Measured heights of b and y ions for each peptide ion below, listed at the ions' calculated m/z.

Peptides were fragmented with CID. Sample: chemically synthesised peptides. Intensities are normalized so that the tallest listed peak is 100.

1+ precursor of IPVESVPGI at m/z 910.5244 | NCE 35
286.18 4 y3
310.21 1 b3
385.24 2 y4
439.26 9 b4
526.29 6 b5
625.36 100 b6
722.41 3 b7
779.43 11 b8
797.44 3 y8

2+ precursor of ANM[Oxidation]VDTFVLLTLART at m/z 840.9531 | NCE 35
276.17 4 y2
333.12 4 b3
347.20 8 y3
432.19 4 b4
443.79 1 y8++
460.29 21 y4
547.22 3 b5
561.34 48 y5
648.27 3 b6
674.42 26 y6
748.41 1 y13++
781.42 100 b14++
787.50 30 y7
795.33 10 b7
805.43 2 y14++
886.57 19 y8
894.40 11 b8
1007.49 14 b9
1033.64 12 y9
1120.57 25 b10
1134.69 8 y10
1221.62 13 b11
1249.72 18 y11
1334.70 3 b12
1348.78 8 y12
1405.74 6 b13

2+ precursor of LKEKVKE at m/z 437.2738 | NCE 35
148.06 9 y1
242.19 21 b2
276.16 11 y2
316.68 4 y5++
363.75 78 b6++
371.23 17 b3
375.22 9 y3
380.73 32 y6++
499.32 13 b4
503.32 23 y4
598.39 11 b5
632.36 100 y5
726.49 17 b6
760.46 10 y6

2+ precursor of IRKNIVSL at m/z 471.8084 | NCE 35
219.13 24 y2
270.19 4 b2
313.21 3 b5++
318.20 2 y3
362.75 38 b6++
398.29 4 b3
406.26 100 b7++
415.27 44 y7++
431.29 3 y4
512.33 3 b4
625.41 13 b5
673.42 2 y6
724.48 51 b6
811.51 12 b7
829.53 2 y7

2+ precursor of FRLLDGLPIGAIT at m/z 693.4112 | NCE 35
233.15 3 y2
361.21 2 y4
417.26 3 b3
513.31 1 b9++
530.34 3 b4
571.34 32 y6
577.34 68 b11++
619.88 41 y12++
633.88 100 b12++
645.37 4 b5
684.43 16 y7
702.39 1 b6
741.45 2 y8
815.48 42 b7
856.48 2 y9
912.53 1 b8
969.56 3 y10
1025.61 11 b9
1082.64 3 b10
1153.67 26 b11

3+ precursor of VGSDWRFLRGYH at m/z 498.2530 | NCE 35
156.08 2 y1
157.10 3 b2
244.13 2 b3
359.16 7 b4
376.16 1 y3
474.76 3 y7++
481.25 7 b8++
545.24 1 b5
559.30 6 b9++
567.80 49 y8++
587.81 1 b10++
625.31 11 y9++
645.35 1 y5
668.83 27 y10++
669.34 65 b11++
697.34 100 y11++
848.40 2 b7

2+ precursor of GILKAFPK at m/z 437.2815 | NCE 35
147.11 6 y1
171.11 18 b2
242.17 11 b5++
244.17 31 y2
284.20 7 b3
295.69 2 y5++
352.23 100 y6++
364.23 2 b7++
391.23 14 y3
408.77 11 y7++
412.29 3 b4
462.27 44 y4
483.33 9 b5
590.37 58 y5
630.40 55 b6
703.45 87 y6
727.45 14 b7

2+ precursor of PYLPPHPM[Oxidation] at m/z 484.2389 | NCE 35
166.05 7 y1
249.11 1 y4++
261.12 70 b2
263.11 13 y2
353.19 2 b6++
354.18 2 y6++
374.21 45 b3
400.16 5 y3
401.72 3 b7++
435.71 3 y7++
471.26 3 b4
497.22 3 y4
594.27 100 y5
705.37 12 b6
707.35 77 y6
802.42 8 b7
870.42 10 y7

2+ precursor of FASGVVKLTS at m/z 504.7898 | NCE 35
207.10 9 y2
219.11 41 b2
306.14 10 b3
320.18 7 y3
345.20 6 b7++
363.17 4 b4
395.74 15 y8++
401.74 4 b8++
431.26 6 y9++
448.28 35 y4
452.27 35 b9++
462.23 54 b5
547.34 87 y5
561.30 28 b6
646.41 12 y6
689.40 10 b7
703.43 22 y7
790.47 100 y8
802.48 24 b8
861.50 3 y9
903.53 25 b9

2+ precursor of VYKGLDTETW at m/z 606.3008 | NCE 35
205.10 42 y1
263.14 18 b2
306.14 34 y2
391.23 8 b3
435.19 6 y3
448.26 5 b4
453.73 2 b8++
475.23 3 y8++
504.26 20 b9++
536.24 10 y4
556.77 12 y9++
561.34 38 b5
651.26 15 y5
676.37 21 b6
764.35 2 y6
777.41 12 b7
821.37 27 y7
906.46 37 b8
949.46 44 y8
1007.50 100 b9
1112.53 4 y9

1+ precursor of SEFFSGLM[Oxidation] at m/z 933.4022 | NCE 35
279.14 4 y2
336.16 8 y3
364.15 3 b3
423.19 47 y4
511.22 4 b4
570.26 35 y5
598.25 13 b5
655.27 13 b6
717.33 52 y6
768.36 100 b7

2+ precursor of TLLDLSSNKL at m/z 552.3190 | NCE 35
215.14 28 b2
260.20 3 y2
328.22 9 b3
331.20 2 y6++
374.24 4 y3
388.71 1 y7++
443.25 19 b4
445.25 10 y8++
461.27 13 y4
486.77 100 b9++
556.33 2 b5
643.37 8 b6
661.39 9 y6
730.40 3 b7
776.41 34 y7
844.44 8 b8
889.50 54 y8
972.54 21 b9